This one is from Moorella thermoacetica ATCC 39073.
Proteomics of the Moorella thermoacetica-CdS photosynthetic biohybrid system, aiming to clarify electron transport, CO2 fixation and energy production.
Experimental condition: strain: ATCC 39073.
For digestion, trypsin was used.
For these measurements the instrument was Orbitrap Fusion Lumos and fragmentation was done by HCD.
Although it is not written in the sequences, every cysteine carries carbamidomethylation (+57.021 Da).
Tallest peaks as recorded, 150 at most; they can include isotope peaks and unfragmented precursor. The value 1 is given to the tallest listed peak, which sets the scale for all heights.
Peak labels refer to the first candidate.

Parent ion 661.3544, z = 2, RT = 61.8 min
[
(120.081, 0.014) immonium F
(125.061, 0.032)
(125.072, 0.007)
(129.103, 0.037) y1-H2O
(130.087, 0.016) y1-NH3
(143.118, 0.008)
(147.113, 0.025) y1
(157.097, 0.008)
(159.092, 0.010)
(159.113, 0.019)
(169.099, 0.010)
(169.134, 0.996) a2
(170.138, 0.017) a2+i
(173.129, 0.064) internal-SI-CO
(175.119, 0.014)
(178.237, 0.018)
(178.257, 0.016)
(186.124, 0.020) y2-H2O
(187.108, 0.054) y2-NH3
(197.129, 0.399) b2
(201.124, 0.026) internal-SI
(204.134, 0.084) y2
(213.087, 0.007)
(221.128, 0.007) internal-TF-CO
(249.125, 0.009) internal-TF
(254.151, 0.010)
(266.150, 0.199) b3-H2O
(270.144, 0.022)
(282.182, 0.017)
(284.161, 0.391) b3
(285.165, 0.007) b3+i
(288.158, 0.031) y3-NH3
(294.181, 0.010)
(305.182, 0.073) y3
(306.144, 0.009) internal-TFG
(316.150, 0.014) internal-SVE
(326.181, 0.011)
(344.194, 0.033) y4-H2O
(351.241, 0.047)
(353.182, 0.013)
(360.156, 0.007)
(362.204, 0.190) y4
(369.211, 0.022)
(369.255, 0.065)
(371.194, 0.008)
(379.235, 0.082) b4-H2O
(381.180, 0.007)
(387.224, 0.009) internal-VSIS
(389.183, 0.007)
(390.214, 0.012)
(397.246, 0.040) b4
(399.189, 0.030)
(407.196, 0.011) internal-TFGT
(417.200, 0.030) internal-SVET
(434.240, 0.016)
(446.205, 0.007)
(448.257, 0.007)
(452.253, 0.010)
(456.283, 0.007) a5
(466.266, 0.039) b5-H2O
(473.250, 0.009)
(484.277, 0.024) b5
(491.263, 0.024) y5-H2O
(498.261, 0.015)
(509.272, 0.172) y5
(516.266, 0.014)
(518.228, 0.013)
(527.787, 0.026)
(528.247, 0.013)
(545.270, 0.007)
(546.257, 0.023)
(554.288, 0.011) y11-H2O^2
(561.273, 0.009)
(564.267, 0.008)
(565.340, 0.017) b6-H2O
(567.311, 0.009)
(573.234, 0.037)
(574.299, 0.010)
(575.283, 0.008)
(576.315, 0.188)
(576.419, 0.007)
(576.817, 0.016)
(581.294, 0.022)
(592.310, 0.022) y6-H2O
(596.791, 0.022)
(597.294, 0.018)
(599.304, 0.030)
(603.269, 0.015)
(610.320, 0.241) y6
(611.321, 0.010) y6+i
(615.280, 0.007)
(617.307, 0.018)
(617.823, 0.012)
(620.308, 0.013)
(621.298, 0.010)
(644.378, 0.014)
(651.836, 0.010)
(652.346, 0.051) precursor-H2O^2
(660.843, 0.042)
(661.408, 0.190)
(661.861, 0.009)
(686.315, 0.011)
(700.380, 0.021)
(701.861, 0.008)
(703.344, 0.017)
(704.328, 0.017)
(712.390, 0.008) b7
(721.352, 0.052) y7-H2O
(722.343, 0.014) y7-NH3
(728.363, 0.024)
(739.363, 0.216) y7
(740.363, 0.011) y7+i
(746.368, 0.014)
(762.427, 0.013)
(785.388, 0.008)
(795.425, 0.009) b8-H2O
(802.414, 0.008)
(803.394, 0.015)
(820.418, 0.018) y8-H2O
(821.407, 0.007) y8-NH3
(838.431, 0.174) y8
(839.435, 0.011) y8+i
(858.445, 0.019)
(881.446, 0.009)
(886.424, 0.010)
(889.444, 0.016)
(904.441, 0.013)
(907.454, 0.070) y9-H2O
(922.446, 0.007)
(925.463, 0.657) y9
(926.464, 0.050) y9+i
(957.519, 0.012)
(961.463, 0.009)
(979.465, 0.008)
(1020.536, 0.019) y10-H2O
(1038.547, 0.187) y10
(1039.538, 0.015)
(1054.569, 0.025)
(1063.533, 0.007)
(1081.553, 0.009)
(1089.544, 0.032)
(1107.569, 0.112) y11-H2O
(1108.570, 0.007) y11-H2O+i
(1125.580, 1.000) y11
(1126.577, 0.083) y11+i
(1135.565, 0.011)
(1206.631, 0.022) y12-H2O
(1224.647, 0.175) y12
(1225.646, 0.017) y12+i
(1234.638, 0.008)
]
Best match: PVSISVETFGTGK
Assignment confidence: high
Next best: none
Formula: C59H96N14O20
Precursor mass error: +1.3 ppm
Backbone bonds with an ion: 12 of 12
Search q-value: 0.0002
Neutral mass: 1320.694 Da
Residues whose order the peaks leave open: none